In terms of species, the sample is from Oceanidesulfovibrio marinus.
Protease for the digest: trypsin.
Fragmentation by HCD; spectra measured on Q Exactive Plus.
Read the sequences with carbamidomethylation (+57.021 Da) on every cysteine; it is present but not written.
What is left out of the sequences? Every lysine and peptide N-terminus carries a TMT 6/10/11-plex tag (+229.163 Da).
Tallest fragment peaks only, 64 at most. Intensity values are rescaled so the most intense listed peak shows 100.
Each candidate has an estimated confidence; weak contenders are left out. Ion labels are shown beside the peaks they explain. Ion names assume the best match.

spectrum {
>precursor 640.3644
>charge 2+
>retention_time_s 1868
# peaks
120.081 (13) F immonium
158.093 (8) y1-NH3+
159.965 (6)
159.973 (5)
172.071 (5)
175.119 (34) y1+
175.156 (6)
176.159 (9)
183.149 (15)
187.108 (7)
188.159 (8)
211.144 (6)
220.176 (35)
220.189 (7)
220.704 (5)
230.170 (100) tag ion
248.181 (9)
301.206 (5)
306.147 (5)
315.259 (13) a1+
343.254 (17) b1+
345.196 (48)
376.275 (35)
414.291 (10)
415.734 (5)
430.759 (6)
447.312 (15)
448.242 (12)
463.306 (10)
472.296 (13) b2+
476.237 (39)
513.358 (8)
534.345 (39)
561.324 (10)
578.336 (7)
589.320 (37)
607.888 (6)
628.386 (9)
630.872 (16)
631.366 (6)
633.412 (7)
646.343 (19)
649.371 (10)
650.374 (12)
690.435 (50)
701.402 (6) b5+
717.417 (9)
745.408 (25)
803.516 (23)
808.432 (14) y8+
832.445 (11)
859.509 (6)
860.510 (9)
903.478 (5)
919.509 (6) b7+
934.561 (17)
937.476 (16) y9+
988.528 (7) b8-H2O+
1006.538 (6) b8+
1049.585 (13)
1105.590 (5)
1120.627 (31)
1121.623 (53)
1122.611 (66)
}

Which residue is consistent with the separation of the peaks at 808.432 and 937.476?
Gap: 129.044 | Match: glutamate (E) | Residue mass: 129.043

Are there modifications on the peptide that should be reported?
No, none.

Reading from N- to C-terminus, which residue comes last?
Arginine, written R.

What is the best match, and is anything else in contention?
IEGATFASVR
Est. probability: 0.99
Probably mixed in: DMLGVSAK/2 at m/z 639.88, with y1+ (376.275), y2+ (447.312), b2+ (476.237), y3+ (534.345), b3+ (589.320), y4+ (633.412), b4+ (646.343), y5+ (690.435), b5+ (745.408), y6+ (803.516), b6+ (832.445), b7+ (903.478), y7+ (934.561)